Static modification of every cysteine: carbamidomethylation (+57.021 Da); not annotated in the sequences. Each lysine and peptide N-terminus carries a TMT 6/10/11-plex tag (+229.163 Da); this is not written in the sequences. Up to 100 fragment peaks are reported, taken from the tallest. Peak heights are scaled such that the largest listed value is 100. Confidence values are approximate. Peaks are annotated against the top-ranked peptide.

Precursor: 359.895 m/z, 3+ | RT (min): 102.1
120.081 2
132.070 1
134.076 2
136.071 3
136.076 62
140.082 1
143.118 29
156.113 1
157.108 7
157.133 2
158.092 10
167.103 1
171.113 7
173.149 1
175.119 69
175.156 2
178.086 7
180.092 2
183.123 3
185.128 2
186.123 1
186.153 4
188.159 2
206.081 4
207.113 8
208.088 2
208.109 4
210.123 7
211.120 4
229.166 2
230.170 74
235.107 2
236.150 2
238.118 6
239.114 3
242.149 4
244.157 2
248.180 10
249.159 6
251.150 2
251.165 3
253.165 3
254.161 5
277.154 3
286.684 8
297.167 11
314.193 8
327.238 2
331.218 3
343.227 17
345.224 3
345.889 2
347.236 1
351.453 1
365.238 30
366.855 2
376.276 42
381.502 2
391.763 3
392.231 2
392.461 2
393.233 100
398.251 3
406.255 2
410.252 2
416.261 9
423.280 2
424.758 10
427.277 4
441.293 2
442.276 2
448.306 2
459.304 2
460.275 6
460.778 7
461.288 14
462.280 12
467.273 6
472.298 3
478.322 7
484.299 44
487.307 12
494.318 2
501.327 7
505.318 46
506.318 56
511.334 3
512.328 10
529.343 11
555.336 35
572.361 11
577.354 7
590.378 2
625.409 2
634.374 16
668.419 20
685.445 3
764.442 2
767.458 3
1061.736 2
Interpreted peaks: y1 = 175.119, y2 = 331.218, y4 = 501.327, y4 2+ = 251.165, y5 = 572.361, y5 2+ = 286.684, y6 = 685.445, y6 2+ = 343.227, b1 = 393.233, b2 = 506.318, b3 = 577.354, b4 = 634.374, y1-H2O = 157.108, y1-NH3 = 158.092, y2-NH3 = 314.193, y3-NH3 = 427.277, y4-NH3 = 484.299, y5-NH3 = 555.336, y6-NH3 = 668.419, a1 = 365.238, a2 = 478.322, int GL-CO = 143.118, int LA-CO = 157.133, int GL = 171.113, int LA = 185.128, int LAG = 242.149, int AGLR = 398.251, imm. Y = 136.076, whole tag = 230.170
Best match: YLAGLRR
Confidence: 99%
Theoretical neutral mass: 1076.6658 Da | Intensity explained: 64% | Backbone bonds with an ion: 6 of 6 | Neutral mass: 1076.663 Da | Order not fixed by the main ion series: none

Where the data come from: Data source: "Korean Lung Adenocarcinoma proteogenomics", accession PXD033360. The origin of the sample is Homo sapiens. The sample: material: lung tissue; clinical group: never-smoker lung adenocarcinoma without EGFR or ALK alteration; extract: tryptic peptides, high-pH reversed-phase fraction, global proteome; fraction: 16. Digestion enzyme: trypsin. The instrument in this experiment was Q Exactive; ions were fragmented by HCD.